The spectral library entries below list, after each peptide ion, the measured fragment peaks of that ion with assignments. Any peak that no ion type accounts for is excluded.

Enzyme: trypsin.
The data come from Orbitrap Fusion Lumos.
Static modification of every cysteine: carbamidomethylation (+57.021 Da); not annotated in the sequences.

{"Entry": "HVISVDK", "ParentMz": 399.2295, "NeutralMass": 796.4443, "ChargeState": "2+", "masses": [110.071, 129.102, 130.086, 147.113, 201.123, 209.139, 237.134, 244.129, 262.139, 332.207, 350.219, 361.209, 419.244, 437.249, 448.240, 561.320, 660.392], "heights": [1000, 441, 299, 319, 52, 833, 578, 80, 388, 196, 89, 94, 139, 107, 232, 142, 89], "ann": ["imm H", "y1-18", "y1-17", "y1", "int. IS", "a2", "b2", "y2-18", "y2", "b3-18", "b3", "y3", "b4-18", "b4", "y4", "y5", "y6"]}
P(correct): 99%